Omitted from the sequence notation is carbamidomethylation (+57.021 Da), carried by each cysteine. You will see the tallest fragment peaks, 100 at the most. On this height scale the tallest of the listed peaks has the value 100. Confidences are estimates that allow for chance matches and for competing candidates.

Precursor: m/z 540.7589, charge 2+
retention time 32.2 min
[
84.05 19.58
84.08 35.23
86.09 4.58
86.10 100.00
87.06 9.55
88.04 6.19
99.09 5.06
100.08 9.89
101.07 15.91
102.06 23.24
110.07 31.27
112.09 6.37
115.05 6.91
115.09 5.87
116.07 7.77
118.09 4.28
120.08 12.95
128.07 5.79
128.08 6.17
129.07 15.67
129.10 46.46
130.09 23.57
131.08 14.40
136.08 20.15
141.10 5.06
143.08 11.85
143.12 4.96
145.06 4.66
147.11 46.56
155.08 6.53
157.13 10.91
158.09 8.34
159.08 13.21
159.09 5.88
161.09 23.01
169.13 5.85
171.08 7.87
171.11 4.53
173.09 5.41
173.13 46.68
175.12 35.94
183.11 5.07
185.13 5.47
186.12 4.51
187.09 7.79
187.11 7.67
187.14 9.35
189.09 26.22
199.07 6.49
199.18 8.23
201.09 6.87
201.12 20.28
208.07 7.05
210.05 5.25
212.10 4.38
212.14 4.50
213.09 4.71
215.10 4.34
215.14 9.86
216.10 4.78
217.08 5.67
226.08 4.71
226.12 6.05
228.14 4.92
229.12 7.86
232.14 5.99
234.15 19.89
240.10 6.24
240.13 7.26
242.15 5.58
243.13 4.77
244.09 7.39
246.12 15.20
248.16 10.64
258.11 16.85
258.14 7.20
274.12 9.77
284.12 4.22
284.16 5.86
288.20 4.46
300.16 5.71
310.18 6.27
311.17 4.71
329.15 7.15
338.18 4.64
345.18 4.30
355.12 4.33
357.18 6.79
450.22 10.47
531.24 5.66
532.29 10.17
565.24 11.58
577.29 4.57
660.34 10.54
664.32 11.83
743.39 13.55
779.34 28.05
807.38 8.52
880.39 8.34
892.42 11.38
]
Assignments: 147.11 y1 +K | 234.15 y2 +S | 450.22 y4 +SE | 565.24 y5 +D | 664.32 y6 +V | 779.34 y7 +D | 892.42 y8 +I | 189.09 b2 +TS | 129.10 y1-18 | 130.09 y1-17 | 345.18 y3-18 | 274.12 y5-18^2 | 171.08 b2-18 | 284.16 b3-18 | 161.09 a2 | 84.05 Imm-E-18 | 84.08 Imm-K-17 | 86.10 Imm-L/I | 88.04 Imm-D | 102.06 Imm-E
Assignment: TSIDVDSESK
Confidence in the match: almost certain
Mods: none
Chemical formula: C43H73N11O21
Monoisotopic mass: 1079.4982 Da
Error: +4.6 ppm
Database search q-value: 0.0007
Protein's organism: Caenorhabditis elegans

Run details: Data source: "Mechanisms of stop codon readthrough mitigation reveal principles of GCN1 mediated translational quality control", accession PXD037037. Species in the dataset: Caenorhabditis elegans and Homo sapiens. The proteins underwent trypsin digestion. How were the spectra acquired? On Q Exactive HF, using HCD.